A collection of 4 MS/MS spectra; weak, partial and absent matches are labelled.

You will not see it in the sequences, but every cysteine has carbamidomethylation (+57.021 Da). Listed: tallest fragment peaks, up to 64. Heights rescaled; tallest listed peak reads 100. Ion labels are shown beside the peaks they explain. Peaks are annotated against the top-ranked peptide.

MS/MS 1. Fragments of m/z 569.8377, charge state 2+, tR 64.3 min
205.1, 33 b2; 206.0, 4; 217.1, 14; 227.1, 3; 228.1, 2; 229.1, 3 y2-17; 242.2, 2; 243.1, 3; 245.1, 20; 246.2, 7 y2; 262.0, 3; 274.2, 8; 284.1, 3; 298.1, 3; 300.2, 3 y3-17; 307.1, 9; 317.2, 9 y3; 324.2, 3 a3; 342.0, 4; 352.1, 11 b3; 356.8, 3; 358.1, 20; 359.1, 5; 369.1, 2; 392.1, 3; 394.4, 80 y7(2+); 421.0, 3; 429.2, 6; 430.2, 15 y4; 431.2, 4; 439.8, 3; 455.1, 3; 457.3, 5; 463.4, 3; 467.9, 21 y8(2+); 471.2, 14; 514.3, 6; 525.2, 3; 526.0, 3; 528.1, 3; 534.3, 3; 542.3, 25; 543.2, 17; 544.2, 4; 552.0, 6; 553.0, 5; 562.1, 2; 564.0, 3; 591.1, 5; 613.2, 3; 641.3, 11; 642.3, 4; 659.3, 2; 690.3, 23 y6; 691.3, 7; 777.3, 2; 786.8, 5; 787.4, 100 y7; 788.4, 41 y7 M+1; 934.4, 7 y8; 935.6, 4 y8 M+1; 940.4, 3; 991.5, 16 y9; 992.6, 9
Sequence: FGFPFILAVK (confidence 99%)

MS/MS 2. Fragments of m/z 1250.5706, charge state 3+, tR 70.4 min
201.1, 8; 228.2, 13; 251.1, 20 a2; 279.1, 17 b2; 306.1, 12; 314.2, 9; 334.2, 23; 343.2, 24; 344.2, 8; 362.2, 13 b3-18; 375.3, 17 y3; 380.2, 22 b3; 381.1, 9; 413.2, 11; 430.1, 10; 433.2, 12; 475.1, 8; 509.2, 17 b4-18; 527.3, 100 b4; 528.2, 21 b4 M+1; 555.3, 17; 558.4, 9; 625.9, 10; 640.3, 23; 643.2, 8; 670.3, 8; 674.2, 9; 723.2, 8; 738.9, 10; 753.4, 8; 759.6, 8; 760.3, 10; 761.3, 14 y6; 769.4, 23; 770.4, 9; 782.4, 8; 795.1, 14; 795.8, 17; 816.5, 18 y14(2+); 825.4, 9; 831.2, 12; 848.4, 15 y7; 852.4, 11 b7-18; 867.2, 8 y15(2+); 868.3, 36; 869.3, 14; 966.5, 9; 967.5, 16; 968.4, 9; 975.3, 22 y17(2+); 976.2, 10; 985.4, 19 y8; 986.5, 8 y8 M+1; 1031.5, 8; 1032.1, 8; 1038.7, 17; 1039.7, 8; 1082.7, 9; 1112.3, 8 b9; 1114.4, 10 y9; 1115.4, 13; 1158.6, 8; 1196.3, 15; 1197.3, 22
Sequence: MFTM[Oxidation]DDLNQMDTQTLTDTLGSIFEHSSWIAER (confidence 60%) / MFTMDDLNQM[Oxidation]DTQTLTDTLGSIFEHSSWIAER (confidence 40%)

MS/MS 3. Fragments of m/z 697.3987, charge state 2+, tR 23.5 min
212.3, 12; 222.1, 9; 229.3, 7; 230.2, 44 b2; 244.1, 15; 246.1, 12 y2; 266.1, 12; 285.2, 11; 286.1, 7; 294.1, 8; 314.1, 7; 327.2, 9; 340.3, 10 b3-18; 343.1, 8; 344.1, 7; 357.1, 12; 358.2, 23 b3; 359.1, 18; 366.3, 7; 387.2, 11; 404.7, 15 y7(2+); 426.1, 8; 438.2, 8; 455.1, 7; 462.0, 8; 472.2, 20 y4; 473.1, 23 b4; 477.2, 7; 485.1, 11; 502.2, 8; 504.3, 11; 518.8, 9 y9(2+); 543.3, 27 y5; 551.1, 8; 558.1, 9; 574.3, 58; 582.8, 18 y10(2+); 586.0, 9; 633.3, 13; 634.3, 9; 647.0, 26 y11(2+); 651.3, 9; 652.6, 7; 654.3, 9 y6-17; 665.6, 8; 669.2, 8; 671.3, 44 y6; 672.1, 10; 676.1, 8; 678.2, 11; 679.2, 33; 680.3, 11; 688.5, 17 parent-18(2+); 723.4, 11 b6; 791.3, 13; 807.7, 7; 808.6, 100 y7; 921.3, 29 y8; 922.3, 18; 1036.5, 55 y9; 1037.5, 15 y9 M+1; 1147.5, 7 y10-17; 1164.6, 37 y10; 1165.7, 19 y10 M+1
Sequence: TKQDIHQALLAR (confidence 99%)

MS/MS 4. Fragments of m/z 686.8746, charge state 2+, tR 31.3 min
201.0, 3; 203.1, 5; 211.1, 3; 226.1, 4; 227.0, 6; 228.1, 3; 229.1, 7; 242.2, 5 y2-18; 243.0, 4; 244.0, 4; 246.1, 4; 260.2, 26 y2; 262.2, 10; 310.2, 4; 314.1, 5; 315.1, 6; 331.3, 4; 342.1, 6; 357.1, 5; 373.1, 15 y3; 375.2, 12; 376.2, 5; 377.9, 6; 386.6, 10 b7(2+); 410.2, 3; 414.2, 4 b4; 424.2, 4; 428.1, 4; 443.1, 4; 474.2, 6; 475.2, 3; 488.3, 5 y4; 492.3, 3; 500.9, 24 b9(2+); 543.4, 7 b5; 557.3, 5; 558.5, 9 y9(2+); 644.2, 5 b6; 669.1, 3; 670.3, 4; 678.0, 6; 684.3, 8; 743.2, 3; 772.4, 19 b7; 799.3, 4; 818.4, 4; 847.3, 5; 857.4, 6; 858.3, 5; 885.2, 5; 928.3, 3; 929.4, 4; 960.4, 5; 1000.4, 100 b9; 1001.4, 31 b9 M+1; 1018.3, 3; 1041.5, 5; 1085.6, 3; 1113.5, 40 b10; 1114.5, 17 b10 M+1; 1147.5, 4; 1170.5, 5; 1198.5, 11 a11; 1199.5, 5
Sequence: AADRETQLDLIK (confidence 99%)

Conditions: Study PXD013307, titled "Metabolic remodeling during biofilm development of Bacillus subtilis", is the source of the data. Material from Bacillus subtilis subsp. subtilis NCIB 3610 = ATCC 6051 = DSM 10 was analysed. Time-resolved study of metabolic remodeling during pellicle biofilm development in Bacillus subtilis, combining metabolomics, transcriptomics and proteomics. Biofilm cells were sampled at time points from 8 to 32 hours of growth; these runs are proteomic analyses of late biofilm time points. Conditions of this sample: strain: NCIB 3610; material: pellicle biofilm cells; time: 28 h. Proteins were subjected to digestion with trypsin. Fragment ions were generated by HCD. Fragment m/z values are accurate only to about 0.5.